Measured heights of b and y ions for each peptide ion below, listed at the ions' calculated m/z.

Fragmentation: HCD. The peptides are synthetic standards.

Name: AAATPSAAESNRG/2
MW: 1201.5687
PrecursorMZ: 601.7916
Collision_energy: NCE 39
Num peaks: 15
143.081 49 b2
214.119 38 b3
232.140 2 y2
315.166 11 b4
346.183 3 y3
433.215 19 y4
444.712 17 y9^2
495.236 2 y10^2
562.258 12 y5
633.295 22 y6
704.332 23 y7
791.364 37 y8
888.417 100 y9
989.465 5 y10
1060.502 4 y11

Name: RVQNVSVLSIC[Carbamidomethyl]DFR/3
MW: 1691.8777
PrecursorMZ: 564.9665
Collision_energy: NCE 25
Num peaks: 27
175.119 2 y1
249.643 2 b4^2
299.126 4 y4^2
299.177 8 b5^2
322.187 18 y2
342.693 15 b6^2
355.668 10 y5^2
384.235 4 b3
392.227 5 b7^2
399.184 7 y6^2
437.214 7 y3
448.769 9 b8^2
455.726 15 y7^2
492.285 9 b9^2
498.278 19 b4
505.260 2 y8^2
597.245 62 y4
597.347 14 b5
684.379 30 b6
710.329 32 y5
783.447 84 b7
797.361 100 y6
896.531 15 b8
910.445 46 y7
983.563 9 b9
1009.514 10 y8
1096.546 11 y9

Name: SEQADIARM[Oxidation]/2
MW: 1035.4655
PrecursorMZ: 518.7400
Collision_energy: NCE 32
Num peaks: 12
166.053 60 y1
217.082 62 b2
322.154 19 y2
345.140 24 b3
393.191 80 y3
410.703 5 y7^2
416.178 8 b4
506.276 57 y4
531.205 5 b5
621.302 82 y5
692.340 100 y6
820.398 59 y7

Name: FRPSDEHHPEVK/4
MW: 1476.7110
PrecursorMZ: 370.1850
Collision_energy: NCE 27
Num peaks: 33
147.113 24 y1
152.592 4 b2^2
236.642 100 y4^2
244.634 1 b4^2
246.181 44 y2
249.470 6 y6^3
292.484 6 y7^3
302.148 3 b5^2
304.177 44 b2
305.171 19 y5^2
330.826 2 y8^3
336.155 5 b8^3
373.701 22 y6^2
375.224 11 y3
392.188 18 y10^3
401.230 1 b3
411.520 5 b10^3
435.199 9 b7^2
438.222 13 y7^2
444.221 32 y11^3
472.277 58 y4
488.262 7 b4
495.736 12 y8^2
503.728 13 b8^2
539.252 17 y9^2
552.255 1 b9^2
587.778 3 y10^2
603.289 46 b5
609.336 12 y5
616.776 8 b10^2
732.331 18 b6
746.394 1 y6
869.390 30 b7

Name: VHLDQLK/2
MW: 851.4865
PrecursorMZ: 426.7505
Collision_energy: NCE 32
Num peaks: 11
147.113 20 y1
237.135 48 b2
260.197 11 y2
350.219 7 b3
377.216 100 y6^2
388.255 8 y3
465.246 5 b4
503.282 17 y4
593.304 7 b5
616.366 50 y5
753.425 6 y6

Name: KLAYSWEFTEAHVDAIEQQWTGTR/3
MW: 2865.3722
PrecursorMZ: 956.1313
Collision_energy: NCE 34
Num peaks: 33
175.119 33 y1
242.186 18 b2
313.223 23 b3
333.188 20 y3
434.236 22 y4
476.287 12 b4
563.319 7 b5
620.315 30 y5
732.351 15 b12^2
748.374 20 y6
749.398 20 b6
770.879 12 y13^2
839.399 15 b14^2
874.918 5 b15^2
876.432 43 y7
878.441 18 b7
921.442 5 y16^2
995.981 7 b17^2
1005.475 57 y8
1025.509 7 b8
1060.010 10 b18^2
1118.559 27 y9
1126.557 12 b9
1152.538 5 y19^2
1189.596 52 y10
1255.599 12 b10
1267.603 5 b21^2
1304.623 100 y11
1326.636 27 b11
1369.646 5 y23^2
1403.691 53 y12
1540.750 28 y13
1611.787 8 y14

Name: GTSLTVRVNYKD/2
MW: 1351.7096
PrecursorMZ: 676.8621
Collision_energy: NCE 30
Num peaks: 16
159.076 9 b2
246.108 10 b3
359.193 7 b4
397.711 6 y6^2
447.246 8 y7^2
460.240 15 b5
497.769 27 y8^2
554.311 17 y9^2
559.309 5 b6
597.828 32 y10^2
648.351 3 y11^2
794.416 99 y6
893.484 67 y7
994.532 100 y8
1107.616 10 y9
1194.648 11 y10

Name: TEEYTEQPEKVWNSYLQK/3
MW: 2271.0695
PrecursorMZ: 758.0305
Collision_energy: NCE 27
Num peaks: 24
147.113 10 y1
231.098 58 b2
275.171 7 y2
360.140 25 b3
388.255 6 y3
523.203 6 b4
551.319 4 y4
583.322 4 y9^2
638.351 5 y5
647.843 3 y10^2
696.370 40 y11^2
752.394 18 y6
753.294 2 b6
760.399 8 y12^2
824.920 21 y13^2
875.444 45 y14^2
881.352 2 b7
938.473 18 y7
956.976 58 y15^2
1021.497 100 y16^2
1037.542 9 y8
1086.018 5 y17^2
1165.636 5 y9
1391.732 14 y11